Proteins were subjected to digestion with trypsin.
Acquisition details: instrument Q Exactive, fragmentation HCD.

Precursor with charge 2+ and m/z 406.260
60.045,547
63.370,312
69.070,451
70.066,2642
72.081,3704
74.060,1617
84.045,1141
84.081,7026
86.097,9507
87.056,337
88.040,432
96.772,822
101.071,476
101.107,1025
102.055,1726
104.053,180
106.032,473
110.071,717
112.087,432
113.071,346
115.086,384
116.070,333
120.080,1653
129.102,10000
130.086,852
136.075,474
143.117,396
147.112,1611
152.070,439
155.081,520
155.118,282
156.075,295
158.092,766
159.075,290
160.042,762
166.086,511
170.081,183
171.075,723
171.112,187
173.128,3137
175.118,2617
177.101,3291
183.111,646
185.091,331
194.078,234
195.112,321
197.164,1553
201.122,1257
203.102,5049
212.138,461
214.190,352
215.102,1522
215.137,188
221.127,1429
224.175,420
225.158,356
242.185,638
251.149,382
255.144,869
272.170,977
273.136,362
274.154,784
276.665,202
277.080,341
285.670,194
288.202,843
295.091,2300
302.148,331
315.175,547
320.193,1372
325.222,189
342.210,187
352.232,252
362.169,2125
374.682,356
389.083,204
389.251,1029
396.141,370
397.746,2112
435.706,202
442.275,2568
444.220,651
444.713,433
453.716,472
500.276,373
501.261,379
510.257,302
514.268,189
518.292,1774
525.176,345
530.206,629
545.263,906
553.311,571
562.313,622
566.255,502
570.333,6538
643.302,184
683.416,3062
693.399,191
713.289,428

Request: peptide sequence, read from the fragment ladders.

The precursor has m/z 406.260 and charge 2+, which gives a neutral mass of 810.505 Da.

The y series is read from the C-terminus and starts from water plus a proton (19.018):
y1 175.118: +156.100 = R
y2 272.170: +97.052 = P
y4 442.275: +170.105 = a gap that could be A + V, or G + L/I
y5 570.333: +128.058 = Q
y6 683.416: +113.083 = L/I
Step from the final y ion to the whole peptide (MH+): 128.10 = K

From these steps alone: KLQ[170.105 Da]PR. Mass does not tell L from I, so L stands for either.

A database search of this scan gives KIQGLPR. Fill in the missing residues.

GL accounts for the 170.105 gap (calc. 170.106).
The whole peptide comes to 810.508 Da, against 810.505 measured.

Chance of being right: 98%
What each peak is: imm(L/I) at 86.10 | imm(K-NH3) at 84.08 | y5 at 570.33 | y6 at 683.42 | imm(P) at 70.07 | y1 at 175.12 | y4 at 442.28 | parent-NH3(2+) at 397.75 | imm(Q-NH3) at 84.05 | a1 at 101.11 | y2 at 272.17 | y2-NH3 at 255.14 | y1-NH3 at 158.09 | b2 at 242.19 | y5-NH3 at 553.31 | imm(Q) at 101.07 | imm(R-NH3) at 112.09 | b2-H2O at 224.18 | b2-NH3 at 225.16 | a2 at 214.19 | b3-H2O at 352.23 | y5(2+) at 285.67 | y6(2+) at 342.21